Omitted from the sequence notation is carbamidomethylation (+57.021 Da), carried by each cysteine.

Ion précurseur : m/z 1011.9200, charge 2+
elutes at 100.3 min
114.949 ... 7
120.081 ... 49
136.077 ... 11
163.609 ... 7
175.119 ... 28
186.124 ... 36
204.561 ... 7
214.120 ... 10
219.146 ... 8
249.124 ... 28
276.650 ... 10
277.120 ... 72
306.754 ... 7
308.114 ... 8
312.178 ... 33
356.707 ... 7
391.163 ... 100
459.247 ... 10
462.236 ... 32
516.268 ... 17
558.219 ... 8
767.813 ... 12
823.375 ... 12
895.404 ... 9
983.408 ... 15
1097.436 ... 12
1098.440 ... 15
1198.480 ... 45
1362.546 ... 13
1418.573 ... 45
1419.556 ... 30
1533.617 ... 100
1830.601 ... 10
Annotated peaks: {"175.119": "y1", "312.178": "y2", "459.247": "y3", "516.268": "y4", "823.375": "y6", "983.408": "y7", "1097.436": "y8", "1198.480": "y9", "1418.573": "y11", "1533.617": "y12", "277.120": "b2", "391.163": "b3", "249.124": "a2", "186.124": "int NV-CO", "214.120": "int NV", "120.081": "immonium F", "136.077": "immonium Y", "1098.440": "y8 iso1"}
Candidate sequences:
1. FENVN(deam)GYTNCCFGFHR | good
2. FENVNGYTN(deam)CCFGFHR | speculative
PTMs: deamidation on N5
Molecular formula: C88H119N25O27S2
Monoisotopic mass: 2021.8149 Da
Share of listed intensity explained: 78%
Neutral mass: 2021.825 Da
Order taken from the database: F1-E2, G6-Y7, C11-F12

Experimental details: The sample is from Homo sapiens. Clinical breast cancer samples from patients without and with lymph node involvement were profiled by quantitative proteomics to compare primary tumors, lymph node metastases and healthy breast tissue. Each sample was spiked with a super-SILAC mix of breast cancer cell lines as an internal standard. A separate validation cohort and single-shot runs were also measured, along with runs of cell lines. Conditions of this sample: strain: HMEC; material: cell line. Protein digestion was performed with trypsin. Fragmentation = HCD.